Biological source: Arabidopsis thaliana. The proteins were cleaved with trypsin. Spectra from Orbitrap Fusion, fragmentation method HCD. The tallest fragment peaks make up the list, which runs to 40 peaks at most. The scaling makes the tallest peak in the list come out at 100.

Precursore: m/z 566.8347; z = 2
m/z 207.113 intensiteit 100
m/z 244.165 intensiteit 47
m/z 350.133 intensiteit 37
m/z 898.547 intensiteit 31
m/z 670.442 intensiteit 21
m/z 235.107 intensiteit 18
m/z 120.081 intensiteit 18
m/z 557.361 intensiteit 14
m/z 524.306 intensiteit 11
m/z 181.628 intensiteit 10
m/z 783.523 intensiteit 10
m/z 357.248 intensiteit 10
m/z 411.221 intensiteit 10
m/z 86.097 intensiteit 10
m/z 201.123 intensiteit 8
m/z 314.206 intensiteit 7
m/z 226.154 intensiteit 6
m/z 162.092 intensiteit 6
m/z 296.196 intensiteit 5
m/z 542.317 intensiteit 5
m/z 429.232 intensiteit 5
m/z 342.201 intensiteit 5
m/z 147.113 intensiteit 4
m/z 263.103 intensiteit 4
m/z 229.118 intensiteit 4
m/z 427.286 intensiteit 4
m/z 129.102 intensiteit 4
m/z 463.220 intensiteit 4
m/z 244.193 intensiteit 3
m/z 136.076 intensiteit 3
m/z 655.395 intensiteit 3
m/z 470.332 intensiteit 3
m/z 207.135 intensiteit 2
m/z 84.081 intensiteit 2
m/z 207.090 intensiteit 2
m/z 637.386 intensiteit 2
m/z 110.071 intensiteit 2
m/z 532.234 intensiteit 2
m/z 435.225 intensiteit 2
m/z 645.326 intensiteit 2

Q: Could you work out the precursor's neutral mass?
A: Evaluating 2 × (m/z − 1.00728) gives 1131.655 Da.

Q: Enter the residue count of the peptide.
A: Residue count: 10.

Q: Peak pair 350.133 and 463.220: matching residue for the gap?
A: The gap amounts to 113.087; the matching residue is leucine or isoleucine (L/I) at residue mass 113.084.

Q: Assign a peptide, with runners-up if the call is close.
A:
#1 SFDLLSLLPK - 99%

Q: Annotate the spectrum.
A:
mz,ion
147.113,y1
244.165,y2
357.248,y3
470.332,y4
557.361,y5
670.442,y6
783.523,y7
898.547,y8
235.107,b2
350.133,b3
463.220,b4
129.102,y1-H2O
226.154,y2-H2O
645.326,b6-H2O
207.113,a2
435.225,a4
201.123,int. LS
229.118,int. DL
263.103,int. FD
296.196,int. LLS-H2O
314.206,int. LLS
342.201,int. DLL
429.232,int. DLLS
84.081,immonium K-NH3
86.097,immonium L/I
120.081,immonium F